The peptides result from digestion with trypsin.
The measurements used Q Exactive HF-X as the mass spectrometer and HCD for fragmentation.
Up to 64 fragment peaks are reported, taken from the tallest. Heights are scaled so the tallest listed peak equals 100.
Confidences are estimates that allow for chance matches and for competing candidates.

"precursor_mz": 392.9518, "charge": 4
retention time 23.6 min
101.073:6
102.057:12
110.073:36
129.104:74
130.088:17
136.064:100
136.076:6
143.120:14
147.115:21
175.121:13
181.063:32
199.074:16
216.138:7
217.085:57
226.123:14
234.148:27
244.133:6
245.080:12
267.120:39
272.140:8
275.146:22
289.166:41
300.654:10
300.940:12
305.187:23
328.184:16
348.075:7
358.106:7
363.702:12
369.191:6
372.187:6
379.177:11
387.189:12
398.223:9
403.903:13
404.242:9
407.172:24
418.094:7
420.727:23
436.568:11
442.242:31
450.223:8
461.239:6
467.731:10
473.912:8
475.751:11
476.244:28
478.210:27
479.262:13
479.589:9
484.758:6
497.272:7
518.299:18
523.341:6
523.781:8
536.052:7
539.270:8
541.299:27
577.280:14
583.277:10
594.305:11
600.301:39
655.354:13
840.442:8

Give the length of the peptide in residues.
14 amino acid residues.

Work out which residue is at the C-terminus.
Lysine, symbol K.

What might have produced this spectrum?
DEDKLQNAHNVASK
Confidence: 0.99
Other contenders: -

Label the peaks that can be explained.
- y(1), 147.12
- y(2), 234.15
- y(3), 305.19
- y(5), 518.30
- y(6), 655.35
- y(6)(2+), 328.18
- y(7)(2+), 363.70
- y(8), 840.44
- y(8)(2+), 420.73
- y(9)(2+), 484.76
- y(10)(2+), 541.30
- y(11)(3+), 403.90
- y(12)(3+), 442.24
- b(2), 245.08
- b(10)(2+), 583.28
- y(1)-18, 129.10
- y(1)-17, 130.09
- y(2)-18, 216.14
- y(9)-18(2+), 475.75
- y(9)-17(2+), 476.24
- a(2), 217.09
- immonium Q, 101.07
- immonium E, 102.06
- immonium H, 110.07

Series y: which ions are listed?
y1, y2, y3, y5, y6, y7, y8, y9, y10, y11 and y12.